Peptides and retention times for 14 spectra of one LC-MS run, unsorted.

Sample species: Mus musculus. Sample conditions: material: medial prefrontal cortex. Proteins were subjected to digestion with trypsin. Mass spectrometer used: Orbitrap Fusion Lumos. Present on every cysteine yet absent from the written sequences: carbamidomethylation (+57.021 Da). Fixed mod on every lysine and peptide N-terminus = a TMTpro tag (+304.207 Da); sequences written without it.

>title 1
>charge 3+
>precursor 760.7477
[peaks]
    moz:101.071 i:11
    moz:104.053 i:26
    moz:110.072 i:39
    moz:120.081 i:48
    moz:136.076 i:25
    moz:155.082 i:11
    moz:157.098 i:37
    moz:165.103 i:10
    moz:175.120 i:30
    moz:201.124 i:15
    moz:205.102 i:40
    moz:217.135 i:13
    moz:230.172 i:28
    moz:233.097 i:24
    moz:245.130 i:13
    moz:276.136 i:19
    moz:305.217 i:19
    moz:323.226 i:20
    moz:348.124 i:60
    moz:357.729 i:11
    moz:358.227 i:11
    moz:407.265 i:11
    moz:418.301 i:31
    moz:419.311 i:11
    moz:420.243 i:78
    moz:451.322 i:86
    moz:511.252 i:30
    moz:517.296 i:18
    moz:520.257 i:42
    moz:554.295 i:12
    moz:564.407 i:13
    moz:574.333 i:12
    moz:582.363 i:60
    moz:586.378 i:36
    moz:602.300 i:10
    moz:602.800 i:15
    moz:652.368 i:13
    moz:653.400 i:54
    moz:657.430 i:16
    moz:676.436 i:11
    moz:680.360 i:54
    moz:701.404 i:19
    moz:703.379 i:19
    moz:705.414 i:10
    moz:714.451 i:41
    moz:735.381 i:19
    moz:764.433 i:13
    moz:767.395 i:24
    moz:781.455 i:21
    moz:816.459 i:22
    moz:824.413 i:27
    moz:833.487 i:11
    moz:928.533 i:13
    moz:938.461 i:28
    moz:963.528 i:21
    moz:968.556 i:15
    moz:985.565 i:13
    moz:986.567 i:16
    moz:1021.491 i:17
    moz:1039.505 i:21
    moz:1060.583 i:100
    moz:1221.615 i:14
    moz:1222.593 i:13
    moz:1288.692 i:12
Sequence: DPYSGNTISLFQAMK - secure
Ion assignments: 451.322 y1, 420.243 b1, 582.363 y2, 653.400 y3, 680.360 b3, 120.081 immonium F, 938.461 b6, 824.413 b5, 104.053 immonium M, 136.076 immonium Y, 767.395 b4, 1039.505 b7, 781.455 y4, 305.217 intact tag, 517.296 b2, 1021.491 b7-H2O, 1221.615 b9-H2O, 764.433 y4-NH3, 652.368 a3, 928.533 y5, 1222.593 b9-NH3, 101.071 immonium Q
Recorded at 52.4 min

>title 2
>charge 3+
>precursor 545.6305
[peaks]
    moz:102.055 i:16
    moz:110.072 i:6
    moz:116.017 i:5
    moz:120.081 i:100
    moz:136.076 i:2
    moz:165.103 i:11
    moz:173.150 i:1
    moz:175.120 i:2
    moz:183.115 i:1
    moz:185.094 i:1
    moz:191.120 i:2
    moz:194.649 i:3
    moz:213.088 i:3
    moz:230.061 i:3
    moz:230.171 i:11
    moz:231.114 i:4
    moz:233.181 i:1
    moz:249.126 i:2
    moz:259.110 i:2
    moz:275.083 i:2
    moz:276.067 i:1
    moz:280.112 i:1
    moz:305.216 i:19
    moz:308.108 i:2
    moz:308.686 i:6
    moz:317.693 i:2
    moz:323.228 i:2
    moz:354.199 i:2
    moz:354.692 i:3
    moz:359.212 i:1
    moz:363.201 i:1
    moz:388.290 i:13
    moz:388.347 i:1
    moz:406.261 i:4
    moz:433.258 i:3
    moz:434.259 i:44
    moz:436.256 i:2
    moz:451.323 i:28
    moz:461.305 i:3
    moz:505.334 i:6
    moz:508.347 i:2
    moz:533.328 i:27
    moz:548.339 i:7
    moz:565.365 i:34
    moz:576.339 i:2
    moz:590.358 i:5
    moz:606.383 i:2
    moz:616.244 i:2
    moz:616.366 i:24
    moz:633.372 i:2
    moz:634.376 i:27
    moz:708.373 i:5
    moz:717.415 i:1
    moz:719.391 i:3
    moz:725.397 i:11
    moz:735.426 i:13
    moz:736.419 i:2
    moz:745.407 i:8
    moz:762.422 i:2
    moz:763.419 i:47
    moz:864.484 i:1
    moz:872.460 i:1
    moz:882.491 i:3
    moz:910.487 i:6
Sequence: EVTEFCNK - secure
Ion assignments: 120.081 immonium F, 763.419 b4, 434.259 b1, 565.365 y2, 451.323 y1, 533.328 b2, 634.376 b3, 616.366 b3-H2O, 305.216 intact tag, 102.055 immonium E, 735.426 a4, 725.397 y3, 745.407 b4-H2O, 548.339 y2-NH3, 505.334 a2, 910.487 b5, 708.373 y3-NH3, 406.261 a1, 882.491 a5, 354.692 y3-NH3++, 606.383 a3, 308.108 int. FC, 275.083 int. CN, 363.201 y3++, 872.460 y4, 280.112 int. FC-CO
Recorded at 32.2 min

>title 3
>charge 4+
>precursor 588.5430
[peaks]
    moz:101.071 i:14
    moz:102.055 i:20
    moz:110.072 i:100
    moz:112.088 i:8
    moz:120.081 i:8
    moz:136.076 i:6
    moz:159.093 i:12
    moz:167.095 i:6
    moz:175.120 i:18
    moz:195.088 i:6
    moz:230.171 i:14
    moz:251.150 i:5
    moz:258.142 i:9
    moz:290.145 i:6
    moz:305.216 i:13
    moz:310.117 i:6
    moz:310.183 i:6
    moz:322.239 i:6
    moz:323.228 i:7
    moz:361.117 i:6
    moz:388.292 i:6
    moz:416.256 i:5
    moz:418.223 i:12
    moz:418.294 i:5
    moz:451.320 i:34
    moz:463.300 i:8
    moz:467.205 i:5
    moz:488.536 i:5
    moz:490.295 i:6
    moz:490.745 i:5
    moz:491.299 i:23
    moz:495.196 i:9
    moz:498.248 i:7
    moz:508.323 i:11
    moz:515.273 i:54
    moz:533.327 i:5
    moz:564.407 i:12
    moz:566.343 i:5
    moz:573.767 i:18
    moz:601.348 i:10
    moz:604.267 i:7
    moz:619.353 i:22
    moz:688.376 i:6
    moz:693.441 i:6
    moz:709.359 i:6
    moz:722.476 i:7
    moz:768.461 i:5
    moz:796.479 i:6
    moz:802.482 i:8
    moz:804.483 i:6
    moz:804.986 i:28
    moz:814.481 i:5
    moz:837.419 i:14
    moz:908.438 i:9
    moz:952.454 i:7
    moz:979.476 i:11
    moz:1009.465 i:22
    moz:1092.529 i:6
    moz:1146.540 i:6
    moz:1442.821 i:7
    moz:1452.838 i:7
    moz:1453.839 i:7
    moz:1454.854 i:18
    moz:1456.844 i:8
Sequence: WQCEALLHGDQGHPWGR - secure
Ion assignments: 110.072 immonium H, 515.273 y4, 491.299 b1, 1009.465 y9, 619.353 b2, 102.055 immonium E, 573.767 y10++, 175.120 y1, 837.419 y7, 101.071 immonium Q, 305.216 intact tag, 159.093 immonium W, 418.223 y3, 979.476 b5, 601.348 b2-H2O, 908.438 b4, 258.142 y4++, 112.088 immonium R-NH3, 463.300 a1, 952.454 y8, 498.248 y4-NH3, 310.117 int. HGD, 1146.540 y10, 709.359 y6, 195.088 int. HG, 1092.529 b6, 167.095 int. HG-CO, 251.150 int. LH
Recorded at 36.8 min

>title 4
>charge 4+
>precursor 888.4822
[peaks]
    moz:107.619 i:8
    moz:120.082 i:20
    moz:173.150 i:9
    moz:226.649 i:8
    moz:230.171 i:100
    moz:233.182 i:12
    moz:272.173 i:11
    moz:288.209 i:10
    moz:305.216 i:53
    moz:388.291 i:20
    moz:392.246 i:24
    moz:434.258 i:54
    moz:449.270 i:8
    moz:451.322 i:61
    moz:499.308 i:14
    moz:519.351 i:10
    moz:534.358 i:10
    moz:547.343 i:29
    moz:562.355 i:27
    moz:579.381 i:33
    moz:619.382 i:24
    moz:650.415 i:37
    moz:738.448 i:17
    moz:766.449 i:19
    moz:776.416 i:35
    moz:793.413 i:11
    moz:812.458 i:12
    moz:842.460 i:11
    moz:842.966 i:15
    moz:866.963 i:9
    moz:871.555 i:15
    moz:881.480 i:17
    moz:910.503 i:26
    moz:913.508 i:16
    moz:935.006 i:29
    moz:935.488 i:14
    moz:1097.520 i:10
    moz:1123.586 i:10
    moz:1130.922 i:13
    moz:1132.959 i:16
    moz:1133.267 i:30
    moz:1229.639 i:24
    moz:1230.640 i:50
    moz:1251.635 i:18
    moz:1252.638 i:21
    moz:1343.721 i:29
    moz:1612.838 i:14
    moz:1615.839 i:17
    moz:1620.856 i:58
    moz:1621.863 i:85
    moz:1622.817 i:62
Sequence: SGLGFFYKDEDKPEDEMAQK - secure
Ion assignments: 451.322 y1, 305.216 intact tag, 650.415 y3, 776.416 y18++++, 579.381 y2, 562.355 b3, 910.503 y5, 619.382 b4, 392.246 b1, 1229.639 y13-NH3++, 1252.638 y8 iso1, 120.082 immonium F, 766.449 b5, 1251.635 y8, 738.448 a5, 913.508 b6, 842.966 y9++ iso1, 812.458 b9++, 842.460 y9++, 534.358 a3, 449.270 b2
Recorded at 41.1 min

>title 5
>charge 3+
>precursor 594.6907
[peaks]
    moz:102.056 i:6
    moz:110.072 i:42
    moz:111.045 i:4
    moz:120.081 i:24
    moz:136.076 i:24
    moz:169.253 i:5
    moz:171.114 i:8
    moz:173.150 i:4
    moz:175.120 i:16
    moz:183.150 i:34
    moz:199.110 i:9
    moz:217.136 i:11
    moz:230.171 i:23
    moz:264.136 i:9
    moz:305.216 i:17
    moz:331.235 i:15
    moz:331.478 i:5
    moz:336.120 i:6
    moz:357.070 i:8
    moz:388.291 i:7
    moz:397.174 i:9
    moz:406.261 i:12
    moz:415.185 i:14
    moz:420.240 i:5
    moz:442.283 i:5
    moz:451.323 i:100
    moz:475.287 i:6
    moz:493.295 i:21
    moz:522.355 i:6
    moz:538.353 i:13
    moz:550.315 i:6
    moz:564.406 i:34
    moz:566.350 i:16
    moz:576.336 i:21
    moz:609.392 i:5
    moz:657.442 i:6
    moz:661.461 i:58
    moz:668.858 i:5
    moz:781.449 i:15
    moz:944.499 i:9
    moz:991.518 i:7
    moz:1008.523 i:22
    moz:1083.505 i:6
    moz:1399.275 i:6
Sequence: TSTPTTDLPIK - secure
Ion assignments: 451.323 y1, 661.461 y3, 564.406 y2, 1008.523 b7, 493.295 b2, 576.336 b3-H2O, 305.216 intact tag, 566.350 a3, 331.235 y3++, 415.185 int. PTTD, 406.261 b1, 199.110 int. TP, 171.114 int. TP-CO, 475.287 b2-H2O
Recorded at 35.5 min

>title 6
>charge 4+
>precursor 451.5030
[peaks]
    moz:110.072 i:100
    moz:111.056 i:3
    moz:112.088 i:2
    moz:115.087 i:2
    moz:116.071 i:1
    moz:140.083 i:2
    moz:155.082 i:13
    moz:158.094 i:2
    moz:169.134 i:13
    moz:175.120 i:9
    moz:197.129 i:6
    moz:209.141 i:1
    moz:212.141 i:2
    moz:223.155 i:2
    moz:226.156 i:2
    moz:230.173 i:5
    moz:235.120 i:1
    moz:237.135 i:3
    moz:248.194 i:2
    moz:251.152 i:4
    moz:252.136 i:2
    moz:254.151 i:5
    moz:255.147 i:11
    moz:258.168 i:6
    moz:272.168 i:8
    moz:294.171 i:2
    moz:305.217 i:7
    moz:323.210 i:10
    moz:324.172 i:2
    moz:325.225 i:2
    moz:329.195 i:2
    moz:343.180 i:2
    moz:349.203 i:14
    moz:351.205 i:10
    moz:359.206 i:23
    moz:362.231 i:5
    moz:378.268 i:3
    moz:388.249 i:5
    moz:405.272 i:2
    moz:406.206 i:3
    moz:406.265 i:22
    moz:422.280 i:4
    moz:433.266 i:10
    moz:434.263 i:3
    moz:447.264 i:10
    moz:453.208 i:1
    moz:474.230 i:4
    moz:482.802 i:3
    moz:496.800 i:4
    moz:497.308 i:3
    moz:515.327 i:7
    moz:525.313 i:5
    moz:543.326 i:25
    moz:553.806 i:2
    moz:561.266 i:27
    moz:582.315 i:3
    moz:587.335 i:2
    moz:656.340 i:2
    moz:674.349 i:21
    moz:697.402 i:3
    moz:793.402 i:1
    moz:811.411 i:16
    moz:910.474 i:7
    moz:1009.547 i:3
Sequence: THPGPVVHLSDSPR - secure
Ion assignments: 110.072 immonium H, 561.266 y5, 543.326 b2, 359.206 y3, 406.265 b1, 674.349 y6, 811.411 y7, 349.203 b4++, 155.082 int. PG, 169.134 int. PV-CO, 255.147 y2-NH3, 351.205 int. PGPV, 447.264 b6++, 175.120 y1, 515.327 a2, 305.217 intact tag, 910.474 y8, 197.129 int. PV, 254.151 int. GPV, 525.313 b2-H2O, 474.230 y4, 496.800 b7++, 251.152 int. HL, 406.206 y7++, 697.402 b4, 378.268 a1, 1009.547 y9, 582.315 y11++, 237.135 int. VH, 223.155 int. HL-CO, 656.340 y6-H2O, 158.094 y1-NH3, 112.088 immonium R-NH3, 553.806 y10++, 587.335 int. PGPVVH, 252.136 int. PGP, 793.402 y7-H2O, 209.141 int. VH-CO, 235.120 int. HP, 453.208 int. HLSD
Recorded at 21.9 min

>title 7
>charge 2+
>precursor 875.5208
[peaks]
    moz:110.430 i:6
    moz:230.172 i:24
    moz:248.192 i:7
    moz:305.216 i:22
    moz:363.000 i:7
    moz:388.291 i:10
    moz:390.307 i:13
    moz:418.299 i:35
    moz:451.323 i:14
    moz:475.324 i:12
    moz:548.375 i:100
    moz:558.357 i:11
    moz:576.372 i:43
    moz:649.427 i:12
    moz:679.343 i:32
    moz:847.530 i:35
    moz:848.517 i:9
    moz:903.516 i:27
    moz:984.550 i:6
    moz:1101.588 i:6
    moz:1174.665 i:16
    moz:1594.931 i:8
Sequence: LGTPTEPTTPK - secure
Ion assignments: 548.375 y2, 576.372 b3, 847.530 y5, 418.299 b1, 903.516 b6, 305.216 intact tag, 1174.665 y8, 451.323 y1, 390.307 a1, 475.324 b2, 649.427 y3, 558.357 b3-H2O
Recorded at 29.9 min

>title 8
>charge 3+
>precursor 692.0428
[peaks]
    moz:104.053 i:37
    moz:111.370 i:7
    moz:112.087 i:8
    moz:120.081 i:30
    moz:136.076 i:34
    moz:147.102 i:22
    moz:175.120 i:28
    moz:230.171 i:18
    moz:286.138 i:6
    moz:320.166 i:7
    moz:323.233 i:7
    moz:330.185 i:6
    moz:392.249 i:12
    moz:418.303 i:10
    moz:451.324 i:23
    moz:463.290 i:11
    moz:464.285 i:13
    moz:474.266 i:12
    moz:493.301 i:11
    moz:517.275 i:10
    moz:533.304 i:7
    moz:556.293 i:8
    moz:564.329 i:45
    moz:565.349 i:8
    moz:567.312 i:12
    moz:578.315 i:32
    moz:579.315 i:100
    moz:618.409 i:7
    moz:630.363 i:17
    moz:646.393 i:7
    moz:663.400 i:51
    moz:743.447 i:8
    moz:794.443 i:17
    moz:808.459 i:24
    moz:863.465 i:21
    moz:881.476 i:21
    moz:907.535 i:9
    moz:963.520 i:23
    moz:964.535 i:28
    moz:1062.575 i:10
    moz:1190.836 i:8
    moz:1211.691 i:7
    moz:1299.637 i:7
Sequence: STAVMSMVGYIIGLGDR - secure
Ion assignments: 663.400 b4, 564.329 b3, 104.053 immonium M, 136.076 immonium Y, 175.120 y1, 963.520 y9, 863.465 b6-H2O, 881.476 b6, 630.363 y6, 794.443 b5, 392.249 b1, 493.301 b2, 517.275 y5, 1062.575 y10, 112.087 immonium R-NH3, 743.447 y7
Recorded at 60.9 min

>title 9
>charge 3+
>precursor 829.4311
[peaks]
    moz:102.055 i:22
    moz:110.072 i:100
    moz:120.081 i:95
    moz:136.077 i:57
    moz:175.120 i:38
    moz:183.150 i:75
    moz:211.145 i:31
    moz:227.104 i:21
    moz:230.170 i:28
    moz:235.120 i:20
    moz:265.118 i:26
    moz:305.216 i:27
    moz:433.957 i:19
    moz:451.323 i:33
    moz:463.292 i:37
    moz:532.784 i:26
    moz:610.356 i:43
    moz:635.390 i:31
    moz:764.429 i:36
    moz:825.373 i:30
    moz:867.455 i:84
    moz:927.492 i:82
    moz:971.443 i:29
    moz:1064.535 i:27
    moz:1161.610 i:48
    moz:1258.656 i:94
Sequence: TGFQEVFDPPHYELFSLR - secure
Ion assignments: 110.072 immonium H, 120.081 immonium F, 1258.656 y10, 867.455 b5, 927.492 y7, 136.077 immonium Y, 1161.610 y9, 610.356 b3, 175.120 y1, 463.292 b2, 764.429 y6, 635.390 y5, 305.216 intact tag, 532.784 y8++, 102.055 immonium E, 235.120 int. PH
Recorded at 54.0 min

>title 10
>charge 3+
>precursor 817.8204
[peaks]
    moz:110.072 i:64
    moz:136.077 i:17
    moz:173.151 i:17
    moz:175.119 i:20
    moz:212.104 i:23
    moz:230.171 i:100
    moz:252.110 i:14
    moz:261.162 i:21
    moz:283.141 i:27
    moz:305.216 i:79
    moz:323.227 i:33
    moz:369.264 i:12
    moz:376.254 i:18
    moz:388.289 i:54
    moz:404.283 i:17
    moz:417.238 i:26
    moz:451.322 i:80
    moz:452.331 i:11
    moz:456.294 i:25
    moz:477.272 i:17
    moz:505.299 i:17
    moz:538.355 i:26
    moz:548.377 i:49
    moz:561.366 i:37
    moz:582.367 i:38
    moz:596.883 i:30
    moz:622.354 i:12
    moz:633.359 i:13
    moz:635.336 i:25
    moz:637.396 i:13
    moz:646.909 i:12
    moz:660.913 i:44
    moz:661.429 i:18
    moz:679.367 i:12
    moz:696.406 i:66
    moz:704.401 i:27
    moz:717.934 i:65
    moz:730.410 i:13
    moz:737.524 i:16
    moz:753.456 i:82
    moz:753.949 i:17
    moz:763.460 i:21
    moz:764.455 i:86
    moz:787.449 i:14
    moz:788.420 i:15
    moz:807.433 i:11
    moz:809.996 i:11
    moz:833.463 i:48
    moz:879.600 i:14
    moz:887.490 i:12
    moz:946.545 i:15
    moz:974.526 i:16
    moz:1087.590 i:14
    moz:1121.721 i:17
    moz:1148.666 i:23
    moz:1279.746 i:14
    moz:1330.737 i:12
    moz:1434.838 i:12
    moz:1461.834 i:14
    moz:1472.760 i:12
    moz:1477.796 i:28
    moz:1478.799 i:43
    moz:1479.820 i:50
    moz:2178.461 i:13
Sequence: KAALEAQNALHNMK - secure
Ion assignments: 753.456 b9++, 451.322 y1, 305.216 intact tag, 696.406 y3, 717.934 b8++, 110.072 immonium H, 833.463 y4, 660.913 b7++, 582.367 y2, 561.366 b5++, 596.883 b6++, 417.238 y4++, 1121.721 b5, 737.524 b1, 946.545 y5, 879.600 b3, 369.264 b1++, 1330.737 y9, 809.996 b10++
Recorded at 34.8 min

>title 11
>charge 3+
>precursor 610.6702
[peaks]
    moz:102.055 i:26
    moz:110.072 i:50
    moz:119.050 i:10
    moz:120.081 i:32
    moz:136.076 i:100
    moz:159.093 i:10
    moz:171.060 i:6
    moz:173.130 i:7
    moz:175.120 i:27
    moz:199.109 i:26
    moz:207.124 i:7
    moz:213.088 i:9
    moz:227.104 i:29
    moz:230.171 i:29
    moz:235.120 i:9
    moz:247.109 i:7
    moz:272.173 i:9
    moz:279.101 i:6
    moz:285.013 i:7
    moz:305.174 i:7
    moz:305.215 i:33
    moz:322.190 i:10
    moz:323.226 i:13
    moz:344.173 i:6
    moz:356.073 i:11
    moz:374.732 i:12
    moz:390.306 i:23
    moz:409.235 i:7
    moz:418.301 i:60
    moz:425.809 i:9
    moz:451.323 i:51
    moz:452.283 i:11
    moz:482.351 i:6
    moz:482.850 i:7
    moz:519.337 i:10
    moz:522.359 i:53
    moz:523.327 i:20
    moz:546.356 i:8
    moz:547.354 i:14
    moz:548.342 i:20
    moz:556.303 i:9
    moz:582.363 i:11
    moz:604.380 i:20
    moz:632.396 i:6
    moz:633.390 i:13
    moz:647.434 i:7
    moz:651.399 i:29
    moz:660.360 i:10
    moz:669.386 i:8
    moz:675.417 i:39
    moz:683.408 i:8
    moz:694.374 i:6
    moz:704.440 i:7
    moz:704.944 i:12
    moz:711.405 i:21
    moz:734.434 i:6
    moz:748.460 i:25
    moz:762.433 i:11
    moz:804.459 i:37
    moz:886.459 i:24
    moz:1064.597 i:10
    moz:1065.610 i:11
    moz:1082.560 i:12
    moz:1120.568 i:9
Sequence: IWAEYDPEAK - secure
Ion assignments: 136.076 immonium Y, 418.301 b1, 522.359 y2, 451.323 y1, 675.417 b3, 804.459 b4, 305.215 intact tag, 651.399 y3, 227.104 int. PE, 102.055 immonium E, 199.109 int. PE-CO, 748.460 y4, 390.306 a1, 604.380 b2, 633.390 y3-H2O, 374.732 y4++, 1082.560 b6, 159.093 immonium W, 213.088 int. DP, 279.101 int. YD
Recorded at 45.3 min

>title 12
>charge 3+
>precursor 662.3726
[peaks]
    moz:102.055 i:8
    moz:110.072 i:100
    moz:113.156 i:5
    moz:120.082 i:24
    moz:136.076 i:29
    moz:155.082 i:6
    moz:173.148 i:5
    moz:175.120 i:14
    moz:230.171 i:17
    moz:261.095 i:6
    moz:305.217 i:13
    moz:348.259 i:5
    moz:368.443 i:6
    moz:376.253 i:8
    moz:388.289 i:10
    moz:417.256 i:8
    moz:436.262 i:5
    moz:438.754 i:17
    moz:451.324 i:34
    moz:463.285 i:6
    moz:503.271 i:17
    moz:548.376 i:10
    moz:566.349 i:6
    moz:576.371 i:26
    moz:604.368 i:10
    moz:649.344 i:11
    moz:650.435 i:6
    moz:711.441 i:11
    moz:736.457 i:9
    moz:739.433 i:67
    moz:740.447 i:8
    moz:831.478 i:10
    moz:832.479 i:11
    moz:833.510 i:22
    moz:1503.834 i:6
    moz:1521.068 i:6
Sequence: ASLYHEFPGLDK - secure
Ion assignments: 110.072 immonium H, 739.433 b4, 451.324 y1, 136.076 immonium Y, 576.371 b3, 120.082 immonium F, 833.510 y5, 503.271 b6++, 438.754 b5++, 305.217 intact tag, 711.441 a4, 548.376 a3, 736.457 y4, 417.256 y5++, 102.055 immonium E, 376.253 b1, 566.349 y2, 155.082 int. PG, 463.285 b2, 348.259 a1
Recorded at 40.8 min

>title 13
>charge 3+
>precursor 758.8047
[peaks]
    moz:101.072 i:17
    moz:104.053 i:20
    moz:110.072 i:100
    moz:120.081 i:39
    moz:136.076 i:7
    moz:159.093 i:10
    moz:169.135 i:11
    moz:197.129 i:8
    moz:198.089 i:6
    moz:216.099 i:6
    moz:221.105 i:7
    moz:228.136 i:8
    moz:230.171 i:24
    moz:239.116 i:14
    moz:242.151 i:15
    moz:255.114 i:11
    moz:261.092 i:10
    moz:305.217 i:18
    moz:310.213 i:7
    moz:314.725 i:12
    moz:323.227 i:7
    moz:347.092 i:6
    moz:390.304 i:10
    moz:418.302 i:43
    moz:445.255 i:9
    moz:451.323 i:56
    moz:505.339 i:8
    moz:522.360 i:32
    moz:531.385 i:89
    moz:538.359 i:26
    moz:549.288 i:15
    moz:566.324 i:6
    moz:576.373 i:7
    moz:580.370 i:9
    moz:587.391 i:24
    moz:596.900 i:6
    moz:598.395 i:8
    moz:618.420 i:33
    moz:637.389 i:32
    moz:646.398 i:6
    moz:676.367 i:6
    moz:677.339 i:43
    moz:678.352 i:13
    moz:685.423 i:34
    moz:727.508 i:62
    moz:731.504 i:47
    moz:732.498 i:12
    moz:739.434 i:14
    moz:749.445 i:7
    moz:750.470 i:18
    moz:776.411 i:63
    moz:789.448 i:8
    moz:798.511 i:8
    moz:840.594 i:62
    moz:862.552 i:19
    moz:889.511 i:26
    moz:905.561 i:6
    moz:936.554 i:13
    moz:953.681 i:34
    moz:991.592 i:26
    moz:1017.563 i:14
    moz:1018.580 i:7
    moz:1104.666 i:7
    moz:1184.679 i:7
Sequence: LLPVLIHTFWIDAK - secure
Ion assignments: 110.072 immonium H, 531.385 b2, 840.594 b5, 727.508 b4, 451.323 y1, 418.302 b1, 120.081 immonium F, 953.681 b6, 522.360 y2, 637.389 y3, 587.391 b8-H2O++, 305.217 intact tag, 750.470 y4, 239.116 int. HT, 936.554 y5, 169.135 int. PV-CO, 390.304 a1, 159.093 immonium W, 505.339 y2-NH3, 197.129 int. PV, 221.105 int. HT-H2O, 1184.679 y7, 310.213 int. LPV
Recorded at 60.4 min

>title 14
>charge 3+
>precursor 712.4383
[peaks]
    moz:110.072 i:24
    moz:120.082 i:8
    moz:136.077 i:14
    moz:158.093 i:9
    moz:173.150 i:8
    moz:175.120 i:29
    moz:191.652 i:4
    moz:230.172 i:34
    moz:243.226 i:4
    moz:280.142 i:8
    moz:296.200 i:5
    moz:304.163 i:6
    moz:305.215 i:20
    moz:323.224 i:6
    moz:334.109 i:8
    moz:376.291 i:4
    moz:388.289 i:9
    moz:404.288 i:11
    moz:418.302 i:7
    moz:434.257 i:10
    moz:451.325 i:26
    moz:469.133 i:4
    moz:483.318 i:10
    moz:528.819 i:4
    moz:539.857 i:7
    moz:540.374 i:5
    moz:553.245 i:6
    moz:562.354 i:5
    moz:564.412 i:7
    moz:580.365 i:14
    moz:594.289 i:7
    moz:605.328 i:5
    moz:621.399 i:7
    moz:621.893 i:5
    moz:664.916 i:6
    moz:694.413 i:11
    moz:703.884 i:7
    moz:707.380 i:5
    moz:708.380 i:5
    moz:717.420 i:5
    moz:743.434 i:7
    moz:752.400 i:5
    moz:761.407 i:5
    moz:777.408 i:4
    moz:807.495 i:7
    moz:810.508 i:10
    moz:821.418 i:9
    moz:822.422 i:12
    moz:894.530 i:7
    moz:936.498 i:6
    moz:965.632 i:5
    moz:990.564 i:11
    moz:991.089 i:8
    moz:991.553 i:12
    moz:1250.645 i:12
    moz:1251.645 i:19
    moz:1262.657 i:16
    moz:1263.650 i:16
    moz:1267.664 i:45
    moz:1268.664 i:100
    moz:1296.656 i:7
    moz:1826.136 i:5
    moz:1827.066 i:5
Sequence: VKELYSLNEK - secure
Ion assignments: 451.325 y1, 305.215 intact tag, 580.365 y2, 136.077 immonium Y, 404.288 b1, 694.413 y3, 483.318 b3++, 894.530 y5, 539.857 b4++, 621.399 b5++, 807.495 y4, 664.916 b6++, 965.632 b3, 562.354 y2-H2O, 376.291 a1
Recorded at 37.5 min